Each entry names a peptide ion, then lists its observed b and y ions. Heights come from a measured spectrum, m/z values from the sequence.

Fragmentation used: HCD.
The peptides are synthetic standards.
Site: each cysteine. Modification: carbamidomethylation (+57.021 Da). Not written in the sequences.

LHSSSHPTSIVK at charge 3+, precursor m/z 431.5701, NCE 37
251.150|100.0[b2] 147.113|66.0[y1] 644.398|37.0[y6] 246.181|34.0[y2] 547.345|20.0[y5] 446.297|17.0[y4] 322.703|16.0[y6++] 649.305|16.0[b6]
338.182|8.0[b3] 512.246|7.0[b5] 359.265|5.0[y3] 424.206|5.0[b8++] 325.156|4.0[b6++] 467.723|4.0[b9++] 391.232|3.0[y7++] 425.214|3.0[b4]
521.780|2.0[y10++] 868.489|2.0[y8] 934.438|2.0[b9]

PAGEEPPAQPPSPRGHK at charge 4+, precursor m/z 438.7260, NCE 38
778.432|100.0[y7] 484.204|77.0[b5] 875.485|70.0[y8] 438.246|53.0[y8++] 355.161|50.0[b4] 169.097|46.0[b2] 389.720|35.0[y7++] 581.257|35.0[b6]
226.119|32.0[b3] 594.347|27.0[y5] 681.379|25.0[y6] 147.113|12.0[y1] 341.193|9.0[y3] 749.346|6.0[b8] 284.172|3.0[y2] 1074.580|3.0[y10]
297.677|1.0[y5++] 586.320|1.0[y11++]

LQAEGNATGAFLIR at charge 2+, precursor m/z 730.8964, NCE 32
1219.643|100.0[y12] 242.150|63.0[b2] 1019.563|54.0[y10] 777.462|41.0[y7] 1148.606|39.0[y11] 676.414|30.0[y6] 848.499|26.0[y8] 175.119|24.0[y1]
313.187|19.0[b3] 962.542|18.0[y9] 548.355|8.0[y4] 288.203|6.0[y2] 401.287|4.0[y3] 442.230|3.0[b4] 510.285|3.0[y10++] 619.393|3.0[y5]
684.331|2.0[b7]

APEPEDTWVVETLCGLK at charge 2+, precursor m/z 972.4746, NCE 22
823.908|100.0[y14++] 919.492|33.0[y8] 298.140|32.0[b3] 1646.809|31.0[y14] 1018.560|26.0[y9] 936.956|20.0[y16++] 820.423|19.0[y7] 639.262|17.0[b6]
888.430|17.0[y15++] 1204.639|16.0[y10] 1305.687|15.0[y11] 169.097|12.0[b2] 691.381|12.0[y6] 1025.457|11.0[b9] 926.389|8.0[b8] 147.113|7.0[y1]
477.249|7.0[y4] 740.310|7.0[b7] 1124.526|7.0[b10] 1420.714|7.0[y12] 317.218|6.0[y3] 524.235|6.0[b5] 590.333|5.0[y5] 1253.568|5.0[b11]
1354.616|2.0[b12] 1549.757|2.0[y13] 1627.731|2.0[b14] 1797.836|2.0[b16] 260.197|1.0[y2] 1467.700|1.0[b13] 1684.752|1.0[b15]

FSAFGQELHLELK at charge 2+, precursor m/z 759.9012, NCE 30
1066.589|100.0[y9] 607.332|48.0[y10++] 639.382|41.0[y5] 1213.658|40.0[y10] 260.197|39.0[y2] 642.851|37.0[y11++] 686.367|32.0[y12++] 881.509|32.0[y7]
235.108|28.0[b2] 752.466|28.0[y6] 306.145|27.0[b3] 502.324|27.0[y4] 147.113|23.0[y1] 1284.695|23.0[y11] 533.798|18.0[y9++] 389.239|17.0[y3]
1259.605|17.0[b11] 1009.568|15.0[y8] 1017.479|11.0[b9] 1130.563|9.0[b10] 1371.727|8.0[y12] 1372.690|7.0[b12] 453.213|5.0[b4] 767.336|3.0[b7]
880.420|3.0[b8] 505.287|2.0[y8++] 509.243|2.0[b9++] 630.306|2.0[b11++] 638.293|2.0[b6]

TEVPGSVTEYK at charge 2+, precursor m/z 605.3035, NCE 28
231.098|100.0[b2] 880.441|96.0[y8] 440.724|42.0[y8++] 330.166|18.0[b3] 490.258|12.0[y9++] 979.509|11.0[y9] 783.388|7.0[y7] 571.272|4.0[b6]
310.176|3.0[y2] 540.266|3.0[y4] 726.367|2.0[y6]

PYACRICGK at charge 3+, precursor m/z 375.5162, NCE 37
864.418|100.0[y7] 364.165|79.0[y3] 793.381|75.0[y6] 204.134|65.0[y2] 147.113|44.0[y1] 432.713|42.0[y7++] 477.249|24.0[y4] 397.194|19.0[y6++]
261.123|15.0[b2] 324.650|13.0[b5++] 514.244|11.0[y8++] 332.160|5.0[b3] 317.179|2.0[y5++] 381.192|1.0[b6++]

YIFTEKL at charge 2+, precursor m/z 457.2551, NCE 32
637.356|100.0[y5] 260.197|67.0[y2] 490.287|32.0[y4] 277.155|25.0[b2] 389.239|22.0[y3] 750.440|18.0[y6] 132.102|12.0[y1] 525.271|3.0[b4]

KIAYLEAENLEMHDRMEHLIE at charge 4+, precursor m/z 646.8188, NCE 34
148.060|100.0[y1] 718.413|48.7[b6] 476.287|46.2[b4] 589.371|46.2[b5] 261.145|41.0[y2] 789.451|33.3[b7] 720.324|23.1[y11++] 242.186|20.5[b2]
833.887|18.0[y13++] 313.223|15.4[b3] 511.287|12.8[y4] 655.803|12.8[y10++] 737.682|12.8[b18+++] 776.866|12.8[y12++] 918.493|12.8[b8] 395.229|10.3[b7++]
933.927|10.3[y15++] 1032.536|10.3[b9] 1037.490|10.3[b17++] 516.772|7.7[b9++] 898.409|7.7[y14++] 1042.499|7.7[y8] 359.710|5.1[b6++] 927.472|5.1[y7]
1179.557|5.1[y9] 573.314|2.6[b10++]